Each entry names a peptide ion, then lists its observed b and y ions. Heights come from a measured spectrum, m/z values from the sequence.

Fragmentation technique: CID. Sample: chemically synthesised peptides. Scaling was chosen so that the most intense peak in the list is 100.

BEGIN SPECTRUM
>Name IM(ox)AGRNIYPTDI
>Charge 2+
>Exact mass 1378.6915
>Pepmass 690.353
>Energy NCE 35
Peak m/z|Int. %|label
332.164|1|b3
445.229|59|y4
516.768|2|b9++
567.292|4|b10++
608.293|15|y5
624.806|29|b11++
633.811|2|y11++
659.329|2|b6
772.413|16|b7
935.477|100|b8
1119.579|4|y10
1133.577|1|b10
END SPECTRUM

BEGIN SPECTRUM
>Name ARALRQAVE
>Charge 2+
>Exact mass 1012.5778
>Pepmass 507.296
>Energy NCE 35
Peak m/z|Int. %|label
148.060|3|y1
206.637|1|b4++
228.146|9|b2
247.129|10|y2
284.688|17|b5++
299.183|7|b3
318.166|1|y3
348.717|15|b6++
358.208|2|y6++
384.235|34|b7++
393.727|12|y7++
412.267|9|b4
433.770|100|b8++
446.225|7|y4
471.778|14|y8++
568.368|12|b5
602.326|8|y5
696.426|2|b6
715.410|14|y6
767.464|6|b7
786.447|48|y7
866.532|6|b8
END SPECTRUM

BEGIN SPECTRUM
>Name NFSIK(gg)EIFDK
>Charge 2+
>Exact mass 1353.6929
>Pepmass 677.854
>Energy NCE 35
Peak m/z|Int. %|label
262.119|36|b2
349.151|5|b3
409.208|34|y3
447.240|3|y6++
462.235|1|b4
503.782|7|y7++
522.292|17|y4
547.298|29|y8++
620.832|76|y9++
651.335|38|y5
704.373|9|b5
833.415|8|b6
893.473|61|y6
946.499|20|b7
1006.557|28|y7
1093.589|100|y8
1208.595|11|b9
END SPECTRUM

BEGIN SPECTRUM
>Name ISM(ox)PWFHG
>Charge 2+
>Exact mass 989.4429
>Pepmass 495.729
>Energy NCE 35
Peak m/z|Int. %|label
201.123|12|b2
213.098|2|y2
348.159|11|b3
360.167|4|y3
395.671|63|y6++
439.187|30|y7++
445.212|1|b4
458.213|7|b7++
546.246|2|y4
631.291|2|b5
643.299|100|y5
778.359|1|b6
790.334|20|y6
877.366|11|y7
END SPECTRUM

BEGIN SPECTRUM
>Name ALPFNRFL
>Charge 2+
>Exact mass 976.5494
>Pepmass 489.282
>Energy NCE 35
Peak m/z|Int. %|label
185.128|3|b2
397.221|100|y6++
423.735|3|b7++
549.314|1|y4
793.436|13|y6
END SPECTRUM